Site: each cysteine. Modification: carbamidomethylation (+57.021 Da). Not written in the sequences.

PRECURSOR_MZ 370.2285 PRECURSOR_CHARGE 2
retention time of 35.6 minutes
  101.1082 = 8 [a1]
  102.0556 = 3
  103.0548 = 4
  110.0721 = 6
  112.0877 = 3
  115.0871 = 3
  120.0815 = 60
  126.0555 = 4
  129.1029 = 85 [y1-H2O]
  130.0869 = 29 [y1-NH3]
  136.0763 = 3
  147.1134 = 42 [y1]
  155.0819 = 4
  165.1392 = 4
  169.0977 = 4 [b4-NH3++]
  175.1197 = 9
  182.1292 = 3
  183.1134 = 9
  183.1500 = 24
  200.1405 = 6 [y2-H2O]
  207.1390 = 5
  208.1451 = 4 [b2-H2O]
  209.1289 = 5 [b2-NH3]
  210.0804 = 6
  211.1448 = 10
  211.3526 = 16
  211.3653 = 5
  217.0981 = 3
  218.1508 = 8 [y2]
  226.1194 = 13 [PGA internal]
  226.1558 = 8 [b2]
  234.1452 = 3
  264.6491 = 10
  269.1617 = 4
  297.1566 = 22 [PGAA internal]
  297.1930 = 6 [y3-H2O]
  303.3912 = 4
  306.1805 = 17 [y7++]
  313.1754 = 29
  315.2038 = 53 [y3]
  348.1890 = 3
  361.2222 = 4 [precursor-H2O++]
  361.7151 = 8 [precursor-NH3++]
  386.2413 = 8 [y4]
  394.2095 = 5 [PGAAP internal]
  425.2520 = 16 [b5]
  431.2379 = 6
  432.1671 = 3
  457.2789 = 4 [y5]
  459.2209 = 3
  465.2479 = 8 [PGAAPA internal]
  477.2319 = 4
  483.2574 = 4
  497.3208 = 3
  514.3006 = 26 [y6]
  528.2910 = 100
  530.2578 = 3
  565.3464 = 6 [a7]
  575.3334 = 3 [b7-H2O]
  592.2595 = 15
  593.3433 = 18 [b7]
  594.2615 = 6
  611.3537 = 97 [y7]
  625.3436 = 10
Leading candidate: KPGAAPAK - 0.99
PTMs: none
Precursor error: +4.9 ppm
Matched intensity: 56%
Bonds covered: 7 of 7
Protein: Dihydrolipoyllysine-residue succinyltransferase component of 2-oxoglutarate dehydrogenase complex, mitochondrial (Dlst, Q9VGQ1)
Organism: Drosophila melanogaster
Residues whose order the peaks leave open: none

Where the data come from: The origin of the sample is Drosophila melanogaster. The peptides come from proteins digested with trypsin. The peptide ions were fragmented by HCD.